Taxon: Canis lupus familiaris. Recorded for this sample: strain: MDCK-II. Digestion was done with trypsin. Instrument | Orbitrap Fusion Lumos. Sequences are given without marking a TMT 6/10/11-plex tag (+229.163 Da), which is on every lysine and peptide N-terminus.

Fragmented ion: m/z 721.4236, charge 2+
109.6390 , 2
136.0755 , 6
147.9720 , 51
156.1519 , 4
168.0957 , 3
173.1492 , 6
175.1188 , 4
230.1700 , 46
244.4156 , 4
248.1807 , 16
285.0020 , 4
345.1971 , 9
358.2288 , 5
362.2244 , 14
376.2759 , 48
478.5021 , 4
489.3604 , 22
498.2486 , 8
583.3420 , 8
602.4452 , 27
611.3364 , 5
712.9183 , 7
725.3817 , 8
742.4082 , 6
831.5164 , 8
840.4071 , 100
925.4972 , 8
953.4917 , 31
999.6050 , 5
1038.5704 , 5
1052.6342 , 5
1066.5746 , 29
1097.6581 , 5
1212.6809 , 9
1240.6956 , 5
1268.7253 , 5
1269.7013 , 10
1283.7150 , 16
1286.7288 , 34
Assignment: DH(ox)INDIIK (0.90)
Elemental formula: C58[13C]8H110N14[15N]2O19
Calculated monoisotopic mass: 1440.8342 Da
Precursor error: -1.1 ppm
Bond coverage: 7 of 7
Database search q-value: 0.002
Protein: Ras GTPase-activating-like protein IQGAP1 (IQGAP1, A0A8C0RAA7)
Taxon: Canis lupus
Measured neutral mass: 1440.833 Da
Residues whose order the peaks leave open: none
Fragment matches:
376.2759,y1
489.3604,y2
602.4452,y3
831.5164,y5
1097.6581,y7
345.1971,b1
498.2486,b2
611.3364,b3
725.3817,b4
840.4071,b5
953.4917,b6
1066.5746,b7
583.3420,a3
925.4972,a6
712.9183,parent-NH3(2+)
230.1700,intact tag